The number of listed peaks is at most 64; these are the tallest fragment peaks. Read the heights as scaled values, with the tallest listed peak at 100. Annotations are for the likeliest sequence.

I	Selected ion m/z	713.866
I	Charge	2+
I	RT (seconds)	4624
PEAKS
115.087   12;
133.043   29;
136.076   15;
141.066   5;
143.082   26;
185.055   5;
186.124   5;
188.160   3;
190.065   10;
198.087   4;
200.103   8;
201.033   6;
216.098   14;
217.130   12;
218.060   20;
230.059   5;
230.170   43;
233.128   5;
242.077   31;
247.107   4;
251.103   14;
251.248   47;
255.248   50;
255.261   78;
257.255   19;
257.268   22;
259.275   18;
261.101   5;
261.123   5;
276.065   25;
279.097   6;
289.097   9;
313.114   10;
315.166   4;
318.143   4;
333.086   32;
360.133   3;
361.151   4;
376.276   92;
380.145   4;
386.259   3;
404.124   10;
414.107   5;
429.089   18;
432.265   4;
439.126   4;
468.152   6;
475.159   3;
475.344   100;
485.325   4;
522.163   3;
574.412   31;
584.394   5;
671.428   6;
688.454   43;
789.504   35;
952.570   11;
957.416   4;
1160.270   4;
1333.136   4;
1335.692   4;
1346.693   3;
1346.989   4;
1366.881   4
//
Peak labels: 376.276: y1 +K(+229.16) | 475.344: y2 +V | 574.412: y3 +V | 688.454: y4 +N | 789.504: y5 +T | 952.570: y6 +Y | 143.082: b2 +AA | 200.103: b3 +G | 360.133: b4 +C(+57.02) | 475.159: b5 +D | 671.428: y4-17 | 115.087: a2 | 289.097: int(AGC(+57.02)) | 315.166: int(TNV) | 333.086: int(GC(+57.02)D) | 380.145: int(DYT) | 404.124: int(AGC(+57.02)D) | 439.126: int(C(+57.02)DY) | 133.043: C(cam) immonium | 136.076: Y immonium | 230.170: whole tag
First choice: AAGC(+57.02)DYTNVVK(+229.16)
Match confidence: secure
Chemical formula: C58[13C]4H100N15[15N]O20S
Monoisotopic mass: 1425.7125 Da
Bond coverage: 9 of 10
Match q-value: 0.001
Observed mass: 1425.717 Da
Residues whose order the peaks leave open: none

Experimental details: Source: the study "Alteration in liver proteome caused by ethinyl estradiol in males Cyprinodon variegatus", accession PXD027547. The sample was taken from Cyprinodon variegatus. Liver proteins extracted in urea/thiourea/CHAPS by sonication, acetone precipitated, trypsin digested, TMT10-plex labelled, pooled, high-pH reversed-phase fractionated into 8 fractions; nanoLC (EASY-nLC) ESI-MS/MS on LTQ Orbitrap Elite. Protein digestion was performed with trypsin. Acquired on LTQ Orbitrap Elite.